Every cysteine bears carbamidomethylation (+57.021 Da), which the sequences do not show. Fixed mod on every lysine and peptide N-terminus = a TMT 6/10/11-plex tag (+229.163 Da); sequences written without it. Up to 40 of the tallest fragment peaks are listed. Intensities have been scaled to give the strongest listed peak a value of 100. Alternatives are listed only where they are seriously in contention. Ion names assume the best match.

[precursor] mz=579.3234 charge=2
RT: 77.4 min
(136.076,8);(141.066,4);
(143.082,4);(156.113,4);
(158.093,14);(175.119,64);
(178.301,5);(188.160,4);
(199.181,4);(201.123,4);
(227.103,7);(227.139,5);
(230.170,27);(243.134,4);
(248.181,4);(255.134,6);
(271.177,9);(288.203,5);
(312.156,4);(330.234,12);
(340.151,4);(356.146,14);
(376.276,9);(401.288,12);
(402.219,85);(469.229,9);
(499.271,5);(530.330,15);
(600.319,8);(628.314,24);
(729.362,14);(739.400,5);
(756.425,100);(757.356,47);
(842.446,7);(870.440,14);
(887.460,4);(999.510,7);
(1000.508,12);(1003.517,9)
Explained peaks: y1 = 175.119, y2 = 288.203, y3 = 401.288, y4 = 530.330, y6 = 756.425, b2 = 402.219, b3 = 499.271, b4 = 628.314, b5 = 757.356, b6 = 870.440, y1-NH3 = 158.093, y2-NH3 = 271.177, y6-NH3 = 739.400, a4 = 600.319, a5 = 729.362, a6 = 842.446, PE internal = 227.103, EL internal = 243.134, PEE internal = 356.146, PEEL internal = 469.229, whole tag = 230.170
Best match: GDPEELLR
Match probability: 0.99
Other contenders: none close
Modified residues: only the fixed ones
Molecular formula: C47[13C]4H85N12[15N]O17
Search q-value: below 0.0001

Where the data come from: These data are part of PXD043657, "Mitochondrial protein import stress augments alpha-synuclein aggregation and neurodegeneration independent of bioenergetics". The sample derives from Mus musculus. Conditions of this sample: material: spinal cord, Triton X-100 insoluble fraction; extract: 0.5% Triton X-100 insoluble fraction. The proteins had been digested by trypsin. Instrument = Orbitrap Fusion Lumos.